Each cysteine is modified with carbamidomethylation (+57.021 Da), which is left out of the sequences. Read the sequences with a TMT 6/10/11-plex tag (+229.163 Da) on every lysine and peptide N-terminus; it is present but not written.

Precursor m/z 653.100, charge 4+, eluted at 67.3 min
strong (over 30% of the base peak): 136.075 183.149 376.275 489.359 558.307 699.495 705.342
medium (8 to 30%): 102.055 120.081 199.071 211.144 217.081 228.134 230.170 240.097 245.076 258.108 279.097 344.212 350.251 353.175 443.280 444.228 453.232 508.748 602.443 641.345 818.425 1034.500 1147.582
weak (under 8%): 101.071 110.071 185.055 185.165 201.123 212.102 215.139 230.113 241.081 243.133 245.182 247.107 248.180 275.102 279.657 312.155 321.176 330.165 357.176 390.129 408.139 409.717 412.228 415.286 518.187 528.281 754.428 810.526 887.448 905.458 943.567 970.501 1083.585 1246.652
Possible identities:
1. NVDM(ox)LSELVQEYDEPILK [0.99]
PTMs: oxidation on M4
Chemical formula: C110[13C]8H191N23[15N]2O38S
Calculated monoisotopic mass: 2608.3712 Da
Bond coverage: 14 of 17
Species: Mus musculus
Annotated peaks:
  376.275 y1
  489.359 y2
  245.182 y2^2
  602.443 y3
  699.495 y4
  350.251 y4^2
  943.567 y6
  344.212 b1
  443.280 b2
  558.307 b3
  705.342 b4
  818.425 b5
  905.458 b6
  1034.500 b7
  1147.582 b8
  1246.652 b9
  810.526 y5-H2O
  641.345 b4-CH4SO
  754.428 b5-CH4SO
  887.448 b6-H2O
  970.501 b7-CH4SO
  1083.585 b8-CH4SO
  415.286 a2
  183.149 internal PI-CO
  199.071 internal SE-H2O
  201.123 internal LS
  211.144 internal PI
  215.139 internal EL-CO
  217.081 internal SE
  228.134 internal VQ
  230.113 internal QE-CO
  240.097 internal QE-H2O
  243.133 internal EL
  245.076 internal DE
  258.108 internal QE
  279.097 internal YD
  312.155 internal LSE-H2O
  330.165 internal LSE
  357.176 internal VQE
  390.129 internal EYD-H2O
  408.139 internal EYD
  101.071 imm(Q)
  102.055 imm(E)
  136.075 imm(Y)
  230.170 cleaved tag

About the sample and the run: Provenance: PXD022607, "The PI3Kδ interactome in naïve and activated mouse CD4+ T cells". The sample was obtained from Mus musculus. The protease used was trypsin. MS instrument: Q Exactive Plus | fragmentation: HCD.